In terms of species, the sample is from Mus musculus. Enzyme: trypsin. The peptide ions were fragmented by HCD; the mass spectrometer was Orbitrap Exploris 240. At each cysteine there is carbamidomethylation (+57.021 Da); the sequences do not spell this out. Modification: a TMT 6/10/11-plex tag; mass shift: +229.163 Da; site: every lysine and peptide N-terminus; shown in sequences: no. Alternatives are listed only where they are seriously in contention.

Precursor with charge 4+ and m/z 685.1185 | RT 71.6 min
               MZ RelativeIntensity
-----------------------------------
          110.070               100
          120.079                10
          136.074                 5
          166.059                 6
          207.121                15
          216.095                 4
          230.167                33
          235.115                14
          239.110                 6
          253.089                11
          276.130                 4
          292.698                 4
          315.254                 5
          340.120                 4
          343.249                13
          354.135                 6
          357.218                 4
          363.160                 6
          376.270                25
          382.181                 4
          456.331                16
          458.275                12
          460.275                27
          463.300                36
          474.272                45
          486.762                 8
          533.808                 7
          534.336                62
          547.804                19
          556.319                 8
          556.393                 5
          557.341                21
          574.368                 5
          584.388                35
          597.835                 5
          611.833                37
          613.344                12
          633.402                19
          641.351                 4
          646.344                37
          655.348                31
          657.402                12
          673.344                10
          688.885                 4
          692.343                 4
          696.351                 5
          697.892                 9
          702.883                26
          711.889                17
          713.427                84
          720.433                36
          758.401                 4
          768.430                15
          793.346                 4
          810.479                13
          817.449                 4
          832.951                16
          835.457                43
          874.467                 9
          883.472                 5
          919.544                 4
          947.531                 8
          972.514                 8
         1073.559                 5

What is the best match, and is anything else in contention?
ILQEPHFQSLLETHDSVASK
P(correct): 99%

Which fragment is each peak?
* 110.070 = imm. H
* 120.079 = imm. F
* 207.121 = internal PH-CO
* 216.095 = internal QS
* 230.167 = tag ion
* 235.115 = internal PH
* 239.110 = internal TH
* 253.089 = internal HD
* 276.130 = internal FQ
* 315.254 = a1
* 340.120 = internal HDS
* 343.249 = b1
* 354.135 = internal THD
* 363.160 = internal FQS
* 376.270 = y1
* 382.181 = internal PHF
* 456.331 = b2
* 463.300 = y2
* 474.272 = b6++
* 486.762 = y7++
* 534.336 = y3
* 547.804 = b7++
* 556.393 = a3
* 584.388 = b3
* 611.833 = b8++
* 633.402 = y4
* 646.344 = b9-H2O++
* 655.348 = b9++
* 673.344 = b15+++
* 702.883 = b10-H2O++
* 711.889 = b10++
* 713.427 = b4
* 720.433 = y5
* 758.401 = y12++
* 768.430 = b11++
* 810.479 = b5
* 817.449 = y6-H2O
* 832.951 = b12++
* 835.457 = y6
* 874.467 = b13-H2O++
* 883.472 = b13++
* 919.544 = a6
* 947.531 = b6
* 972.514 = y7
* 1073.559 = y8

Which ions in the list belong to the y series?
y1, y2, y3, y4, y5, y6, y7, y8 and y12.

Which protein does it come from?
MAGUK p55 subfamily member 2 (Mpp2, Q9WV34), residues 94 to 113.